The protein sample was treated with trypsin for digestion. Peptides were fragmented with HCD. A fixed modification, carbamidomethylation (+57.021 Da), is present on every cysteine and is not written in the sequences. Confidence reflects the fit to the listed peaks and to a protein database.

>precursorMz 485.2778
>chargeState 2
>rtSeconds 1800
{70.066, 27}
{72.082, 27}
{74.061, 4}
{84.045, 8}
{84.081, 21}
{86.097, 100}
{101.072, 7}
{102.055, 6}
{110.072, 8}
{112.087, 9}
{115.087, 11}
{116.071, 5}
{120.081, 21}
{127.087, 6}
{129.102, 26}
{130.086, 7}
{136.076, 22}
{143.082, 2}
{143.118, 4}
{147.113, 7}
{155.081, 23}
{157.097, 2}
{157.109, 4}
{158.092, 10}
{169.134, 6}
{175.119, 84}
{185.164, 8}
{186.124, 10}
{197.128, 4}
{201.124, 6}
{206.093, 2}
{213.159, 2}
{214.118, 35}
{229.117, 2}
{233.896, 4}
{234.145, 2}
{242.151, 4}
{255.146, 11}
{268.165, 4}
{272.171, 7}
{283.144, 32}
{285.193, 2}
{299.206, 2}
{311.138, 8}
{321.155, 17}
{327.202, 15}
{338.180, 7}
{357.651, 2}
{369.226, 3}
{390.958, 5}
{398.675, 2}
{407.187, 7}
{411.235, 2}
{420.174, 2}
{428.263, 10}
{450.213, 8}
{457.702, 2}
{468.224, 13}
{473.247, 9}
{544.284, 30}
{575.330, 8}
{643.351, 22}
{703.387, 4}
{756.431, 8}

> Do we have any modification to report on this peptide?
Yes, the following: carbamylation on the N-terminus.

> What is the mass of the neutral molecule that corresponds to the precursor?
Multiplying (m/z − 1.00728) by 2 gives a neutral mass of 968.541 Da.

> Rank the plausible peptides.
[+43.0058]-GILVASNPR
Est. probability: 99%
Also possible: nothing close

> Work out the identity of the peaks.
70.066: imm(P) | 72.082: imm(V) | 86.097: imm(L/I) | 112.087: imm(R-NH3) | 157.109: y_1-H2O | 158.092: y_1-NH3 | 175.119: y_1 | 185.164: LV-CO internal | 186.124: a_2 | 213.159: LV internal | 214.118: b_2 | 255.146: y_2-NH3 | 272.171: y_2 | 299.206: a_3 | 327.202: b_3 | 473.247: y_4 | 544.284: y_5 | 643.351: y_6 | 756.431: y_7

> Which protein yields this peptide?
Interferon regulatory factor 9 (IRF9, Q00978), residues 278 to 286.

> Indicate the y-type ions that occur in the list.
y1, y2, y4, y5, y6 and y7.

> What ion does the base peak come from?
Ion: imm(L/I). m/z: 86.097. Corresponds to the immonium ion of leucine or isoleucine.